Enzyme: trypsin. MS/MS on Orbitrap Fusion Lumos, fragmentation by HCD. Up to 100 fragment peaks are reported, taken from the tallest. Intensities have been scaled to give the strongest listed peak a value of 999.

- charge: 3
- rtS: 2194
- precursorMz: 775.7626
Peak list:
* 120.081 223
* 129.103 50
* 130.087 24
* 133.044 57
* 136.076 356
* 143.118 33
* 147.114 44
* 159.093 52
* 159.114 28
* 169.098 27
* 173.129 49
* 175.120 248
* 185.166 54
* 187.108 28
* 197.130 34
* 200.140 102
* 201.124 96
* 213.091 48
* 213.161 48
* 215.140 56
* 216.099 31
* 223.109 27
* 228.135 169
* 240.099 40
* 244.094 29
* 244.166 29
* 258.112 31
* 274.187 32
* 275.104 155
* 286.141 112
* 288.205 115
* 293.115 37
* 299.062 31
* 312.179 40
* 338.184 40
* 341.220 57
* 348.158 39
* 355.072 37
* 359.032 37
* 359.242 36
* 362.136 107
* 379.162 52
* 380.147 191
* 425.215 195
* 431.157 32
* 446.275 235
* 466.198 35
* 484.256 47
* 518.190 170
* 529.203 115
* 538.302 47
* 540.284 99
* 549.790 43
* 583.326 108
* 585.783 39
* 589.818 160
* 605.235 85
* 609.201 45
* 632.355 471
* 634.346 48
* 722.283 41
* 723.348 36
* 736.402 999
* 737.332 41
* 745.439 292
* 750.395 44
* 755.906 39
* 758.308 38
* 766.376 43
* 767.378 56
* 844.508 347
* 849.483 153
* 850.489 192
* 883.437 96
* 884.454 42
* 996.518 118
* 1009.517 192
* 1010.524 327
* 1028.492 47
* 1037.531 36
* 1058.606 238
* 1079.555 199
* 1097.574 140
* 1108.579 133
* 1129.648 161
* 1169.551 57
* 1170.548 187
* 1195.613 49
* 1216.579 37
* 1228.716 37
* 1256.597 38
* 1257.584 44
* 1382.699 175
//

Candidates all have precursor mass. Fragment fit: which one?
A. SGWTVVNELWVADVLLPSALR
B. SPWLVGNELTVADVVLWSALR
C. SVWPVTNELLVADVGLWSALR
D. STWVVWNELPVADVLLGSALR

Option B.

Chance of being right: 0.99
Annotated peaks:
- y1 +R, 175.120
- y2 +L, 288.205
- y3 +A, 359.242
- y4 +S, 446.275
- y5 +W, 632.355
- y6 +L, 745.439
- y7 +V, 844.508
- y9 +DV, 1058.606
- y10 +A, 1129.648
- y11 +V, 1228.716
- b4, 484.256
- b5 +V, 583.326
- b8 +GNE, 883.437
- b9 +L, 996.518
- b10 +T, 1097.574
- b13 +VAD, 1382.699
- b10-18, 1079.555
- int(VAD), 286.141
- imm. W, 159.093